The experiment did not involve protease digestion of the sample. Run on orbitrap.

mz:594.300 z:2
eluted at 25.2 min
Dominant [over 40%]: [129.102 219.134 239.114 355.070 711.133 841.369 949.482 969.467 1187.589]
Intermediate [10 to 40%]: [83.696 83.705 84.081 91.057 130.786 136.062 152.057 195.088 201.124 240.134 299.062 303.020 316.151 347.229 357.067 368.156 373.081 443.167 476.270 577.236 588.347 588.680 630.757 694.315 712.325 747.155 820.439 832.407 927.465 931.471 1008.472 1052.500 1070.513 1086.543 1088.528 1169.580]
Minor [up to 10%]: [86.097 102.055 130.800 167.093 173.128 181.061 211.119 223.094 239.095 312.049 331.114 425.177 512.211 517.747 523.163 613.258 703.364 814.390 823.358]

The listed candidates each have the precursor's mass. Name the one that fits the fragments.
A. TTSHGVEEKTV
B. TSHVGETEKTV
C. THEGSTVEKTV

Option C. b and y ions that find a matching peak: 8 for A, 8 for B and 15 for C.

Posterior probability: 0.99
What each peak is: {"b2": 239.114, "precursor": 1187.589, "b8": 841.369, "b9": 969.467, "y9": 949.482, "y2": 219.134, "b10": 1070.513, "b3": 368.156, "immonium K-NH3": 84.081, "b7": 712.325, "b10-H2O": 1052.500, "y8": 820.439, "b7-H2O": 694.315, "y10": 1086.543, "y9-H2O": 931.471, "y3": 347.229, "y2-H2O": 201.124, "y4": 476.270, "b8-H2O": 823.358, "b6": 613.258, "b5": 512.211, "b4": 425.177, "immonium E": 102.055, "a2": 211.119}